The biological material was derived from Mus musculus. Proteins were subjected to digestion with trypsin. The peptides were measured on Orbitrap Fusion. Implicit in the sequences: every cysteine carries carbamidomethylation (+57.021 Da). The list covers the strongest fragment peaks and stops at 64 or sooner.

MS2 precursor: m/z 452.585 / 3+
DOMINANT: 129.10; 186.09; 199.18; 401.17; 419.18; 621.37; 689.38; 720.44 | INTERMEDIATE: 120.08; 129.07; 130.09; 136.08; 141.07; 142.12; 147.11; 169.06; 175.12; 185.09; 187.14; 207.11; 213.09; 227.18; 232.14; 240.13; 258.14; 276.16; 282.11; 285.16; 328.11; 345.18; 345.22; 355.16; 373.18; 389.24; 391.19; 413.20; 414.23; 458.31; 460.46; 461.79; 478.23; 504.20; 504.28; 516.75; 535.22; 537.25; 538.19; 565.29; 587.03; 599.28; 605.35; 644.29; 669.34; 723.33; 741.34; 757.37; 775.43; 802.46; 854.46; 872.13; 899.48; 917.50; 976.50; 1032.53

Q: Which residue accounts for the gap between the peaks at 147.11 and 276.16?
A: The difference is 129.05, which corresponds to glutamate (E), residue mass 129.04.

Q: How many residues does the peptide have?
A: The peptide is 12 residues long.

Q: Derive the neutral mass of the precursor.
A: 1354.733 Da = 3 × (m/z − 1.00728).

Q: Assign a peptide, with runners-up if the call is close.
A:
- LIPDS[+27.9949]IGKDIEK | probable

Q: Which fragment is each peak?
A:
- 129.10: y1-H2O
- 130.09: y1-NH3
- 147.11: y1
- 199.18: a2
- 227.18: b2
- 258.14: y2-H2O
- 276.16: y2
- 328.11: internal PDS[+27.9949]
- 389.24: y3
- 414.23: internal S[+27.9949]IGK
- 516.75: y9(2+)
- 565.29: y10(2+)
- 689.38: y6
- 802.46: y7
- 899.48: y8-H2O
- 917.50: y8
- 1032.53: y9

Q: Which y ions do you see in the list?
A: y1, y2, y3, y6, y7, y8, y9 and y10.

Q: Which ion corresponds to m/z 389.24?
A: The ion y3 accounts for m/z 389.24: the last 3 residues (IEK), charge 1+.